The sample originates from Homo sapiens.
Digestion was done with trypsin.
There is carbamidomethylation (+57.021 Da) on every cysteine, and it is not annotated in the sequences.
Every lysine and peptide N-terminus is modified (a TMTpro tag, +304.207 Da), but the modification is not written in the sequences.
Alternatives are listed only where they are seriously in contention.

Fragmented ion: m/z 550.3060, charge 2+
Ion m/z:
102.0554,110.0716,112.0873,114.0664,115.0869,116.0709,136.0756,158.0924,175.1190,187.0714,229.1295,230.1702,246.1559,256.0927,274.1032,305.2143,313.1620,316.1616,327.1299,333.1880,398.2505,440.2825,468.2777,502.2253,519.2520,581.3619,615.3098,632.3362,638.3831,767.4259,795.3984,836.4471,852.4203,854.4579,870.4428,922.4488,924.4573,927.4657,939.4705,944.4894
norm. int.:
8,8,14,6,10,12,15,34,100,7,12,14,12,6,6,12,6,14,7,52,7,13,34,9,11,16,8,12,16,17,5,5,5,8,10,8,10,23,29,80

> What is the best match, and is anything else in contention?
{"YIGESAR": 0.99}

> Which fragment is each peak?
102.06: immonium E; 112.09: immonium R-NH3; 136.08: immonium Y; 158.09: y1-NH3+; 175.12: y1+; 187.07: internal-GE; 229.13: y2-NH3+; 246.16: y2+; 256.09: internal-GES-H2O; 274.10: internal-GES; 305.21: whole tag; 316.16: y3-NH3+; 333.19: y3+; 440.28: a1+; 468.28: b1+; 502.23: y5-NH3+; 519.25: y5+; 581.36: b2+; 615.31: y6-NH3+; 632.34: y6+; 638.38: b3+; 767.43: b4+; 836.45: b5-H2O+; 854.46: b5+

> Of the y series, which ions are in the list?
y1, y2, y3, y5 and y6.

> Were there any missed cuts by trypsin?
None present.

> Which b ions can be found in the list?
b1, b2, b3, b4 and b5.